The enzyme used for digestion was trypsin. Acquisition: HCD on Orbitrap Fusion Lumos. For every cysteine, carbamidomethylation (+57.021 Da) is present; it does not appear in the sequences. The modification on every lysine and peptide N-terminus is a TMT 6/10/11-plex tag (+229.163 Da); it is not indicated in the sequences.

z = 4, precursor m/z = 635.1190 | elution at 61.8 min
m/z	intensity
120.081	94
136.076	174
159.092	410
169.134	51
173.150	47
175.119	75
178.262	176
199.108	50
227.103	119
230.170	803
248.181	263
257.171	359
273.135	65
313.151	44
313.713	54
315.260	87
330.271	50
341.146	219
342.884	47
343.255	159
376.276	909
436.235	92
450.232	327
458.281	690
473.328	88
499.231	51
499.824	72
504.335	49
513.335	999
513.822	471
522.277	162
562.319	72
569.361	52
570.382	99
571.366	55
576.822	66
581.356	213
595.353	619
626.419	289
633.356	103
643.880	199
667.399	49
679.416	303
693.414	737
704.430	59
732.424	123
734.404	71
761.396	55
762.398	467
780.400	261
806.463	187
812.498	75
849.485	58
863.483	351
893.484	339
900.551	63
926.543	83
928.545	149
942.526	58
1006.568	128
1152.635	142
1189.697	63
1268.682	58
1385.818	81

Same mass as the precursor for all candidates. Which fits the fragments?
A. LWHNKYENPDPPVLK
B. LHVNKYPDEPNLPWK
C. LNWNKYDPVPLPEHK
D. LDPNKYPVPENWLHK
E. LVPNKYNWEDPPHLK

D; LDPNKYPVPENWLHK. Matched fragment ions of the b and y series: 3 for A, 3 for B, 4 for C, 19 for D and 4 for E.

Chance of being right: 0.99
Marked peaks: Imm-Y = 136.076, Imm-W = 159.092, internal PE-CO = 199.108, internal PE = 227.103, intact tag = 230.170, y2²⁺ = 257.171, y3²⁺ = 313.713, a1 = 315.260, internal PEN = 341.146, b1 = 343.255, y1 = 376.276, b2 = 458.281, y2 = 513.335, b5²⁺ = 513.822, internal PNK = 569.361, y7²⁺ = 576.822, b6²⁺ = 595.353, y3 = 626.419, b7²⁺ = 643.880, b8²⁺ = 693.414, internal PNKY = 732.424, b10²⁺ = 806.463, y4 = 812.498, b11²⁺ = 863.483, y5 = 926.543, internal PNKYPV = 928.545, y7 = 1152.635, b6 = 1189.697, b8 = 1385.818